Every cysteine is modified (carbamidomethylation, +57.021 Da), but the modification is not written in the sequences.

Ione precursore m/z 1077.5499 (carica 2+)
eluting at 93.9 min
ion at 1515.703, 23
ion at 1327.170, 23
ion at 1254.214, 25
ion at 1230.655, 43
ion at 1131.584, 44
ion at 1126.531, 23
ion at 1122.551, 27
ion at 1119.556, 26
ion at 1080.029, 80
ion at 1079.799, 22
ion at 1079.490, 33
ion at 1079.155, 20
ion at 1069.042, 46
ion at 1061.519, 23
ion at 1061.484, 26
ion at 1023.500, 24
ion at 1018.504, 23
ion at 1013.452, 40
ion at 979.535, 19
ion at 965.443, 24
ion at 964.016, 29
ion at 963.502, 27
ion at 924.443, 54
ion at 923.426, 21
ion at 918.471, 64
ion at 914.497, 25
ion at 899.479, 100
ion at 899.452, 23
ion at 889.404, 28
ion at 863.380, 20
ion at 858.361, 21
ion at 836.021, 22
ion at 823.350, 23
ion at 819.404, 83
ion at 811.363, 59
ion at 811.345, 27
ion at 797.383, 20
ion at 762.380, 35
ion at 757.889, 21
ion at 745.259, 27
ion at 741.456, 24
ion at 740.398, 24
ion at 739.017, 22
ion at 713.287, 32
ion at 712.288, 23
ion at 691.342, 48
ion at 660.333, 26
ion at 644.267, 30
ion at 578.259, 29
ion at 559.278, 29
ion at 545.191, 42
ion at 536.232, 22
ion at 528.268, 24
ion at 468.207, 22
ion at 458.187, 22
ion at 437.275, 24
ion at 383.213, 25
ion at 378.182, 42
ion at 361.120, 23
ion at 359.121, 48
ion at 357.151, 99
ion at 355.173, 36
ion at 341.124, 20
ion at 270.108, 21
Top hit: NNQPEEVLVNVVGAIAECAK [70%] / NNQPEEVLVNVVGALAECAK [30%]
Measured neutral mass: 2153.085 Da
Fragment annotation, taking the likeliest candidate: 899.48 y17++ | 357.15 b3+ | 819.40 y8+ | 918.47 y9+ | 811.36 b7+ | 924.44 b8+ | 691.34 y6+ | 1069.04 precursor-NH3++ | 1131.58 y11+ | 1230.66 y12+ | 378.18 y3+ | 762.38 y7+ | 578.26 y5+ | 963.50 y18++ | 1023.50 b9+ | 361.12 AEC internal | 712.29 b6+

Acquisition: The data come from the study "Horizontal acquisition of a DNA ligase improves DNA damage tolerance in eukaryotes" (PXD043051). The sample was sourced from Adineta vaga. Sample conditions: material: whole animal soluble protein extract. Proteins were proteolysed with trypsin. The peptides were measured on timsTOF Pro.